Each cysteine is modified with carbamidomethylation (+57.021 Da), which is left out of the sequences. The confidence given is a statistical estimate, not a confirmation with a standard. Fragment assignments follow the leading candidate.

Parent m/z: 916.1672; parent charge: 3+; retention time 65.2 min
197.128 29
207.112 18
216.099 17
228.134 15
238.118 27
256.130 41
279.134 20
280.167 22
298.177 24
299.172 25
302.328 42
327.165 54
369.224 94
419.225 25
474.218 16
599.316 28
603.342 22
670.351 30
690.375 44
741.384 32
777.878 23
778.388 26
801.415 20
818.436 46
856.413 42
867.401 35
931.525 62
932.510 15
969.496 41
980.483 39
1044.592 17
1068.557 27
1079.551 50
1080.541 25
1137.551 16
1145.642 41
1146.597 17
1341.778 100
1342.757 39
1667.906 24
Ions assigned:
419.225  y4
603.342  y6
690.375  y7
818.436  y8
931.525  y9
1044.592  y10
1145.642  y11
1341.778  y13
1667.906  y17
867.401  b8
980.483  b9
1079.551  b10
801.415  y8-NH3
207.112  a2
197.128  internal VP
216.099  internal SQ
228.134  internal LN
238.118  internal PSA-H2O
256.130  internal PSA
280.167  internal PVT-H2O
298.177  internal PVT
299.172  internal ALN
327.165  internal PSAA
Sequences that fit:
* AYSQAFQALVPSAAPVTLLQSALNASK	fairly high
PTMs: none; Elemental formula: C124H200N32O38; Matched intensity: 60%; Bonds covered: 11 of 26; Precursor neutral mass: 2745.480 Da

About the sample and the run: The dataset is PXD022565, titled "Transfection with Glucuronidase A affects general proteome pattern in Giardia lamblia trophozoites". Sample species: Giardia duodenalis assemblage B. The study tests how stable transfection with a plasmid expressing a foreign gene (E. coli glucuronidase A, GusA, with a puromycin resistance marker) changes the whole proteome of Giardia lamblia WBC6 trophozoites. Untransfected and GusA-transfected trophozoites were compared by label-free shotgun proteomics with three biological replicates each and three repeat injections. Recorded for this sample: strain: WBC6; material: trophozoites; genotype: wild type (untransfected); medium: modified TYI-S-33. Digest: trypsin. For these measurements the instrument was Q Exactive HF and fragmentation was done by HCD.